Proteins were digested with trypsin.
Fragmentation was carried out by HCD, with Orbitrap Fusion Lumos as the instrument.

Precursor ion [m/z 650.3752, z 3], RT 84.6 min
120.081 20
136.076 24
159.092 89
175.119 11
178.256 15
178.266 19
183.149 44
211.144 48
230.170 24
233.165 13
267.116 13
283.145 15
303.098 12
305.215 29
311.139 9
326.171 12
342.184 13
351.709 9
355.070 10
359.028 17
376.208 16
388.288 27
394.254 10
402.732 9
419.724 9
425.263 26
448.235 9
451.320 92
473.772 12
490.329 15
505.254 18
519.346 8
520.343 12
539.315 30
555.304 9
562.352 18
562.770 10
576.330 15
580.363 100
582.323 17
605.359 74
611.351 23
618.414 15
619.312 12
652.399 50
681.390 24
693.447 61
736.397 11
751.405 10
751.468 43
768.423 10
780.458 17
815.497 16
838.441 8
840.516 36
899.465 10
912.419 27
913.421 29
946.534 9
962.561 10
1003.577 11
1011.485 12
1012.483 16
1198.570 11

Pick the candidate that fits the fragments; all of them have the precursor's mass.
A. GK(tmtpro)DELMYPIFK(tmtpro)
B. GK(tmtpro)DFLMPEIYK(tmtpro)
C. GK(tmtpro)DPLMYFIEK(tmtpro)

GK(tmtpro)DPLMYFIEK(tmtpro), labeled C. In terms of matched b and y ions, the counts are 4 for A, 4 for B and 12 for C.

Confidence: high
Fragment annotation: 451.320 -> y1 +K(tmtpro), 580.363 -> y2 +E, 693.447 -> y3 +I, 840.516 -> y4 +F, 1003.577 -> y5 +Y, 490.329 -> b2 +GK(tmtpro), 605.359 -> b3 +D, 351.709 -> b4 2+ +P, 815.497 -> b5 +L, 946.534 -> b6 +M, 473.772 -> b6 2+, 555.304 -> b7 2+ +Y, 562.352 -> y2-H2O, 326.171 -> DPL internal, 342.184 -> PLM internal, 120.081 -> immonium F, 136.076 -> immonium Y, 305.215 -> whole tag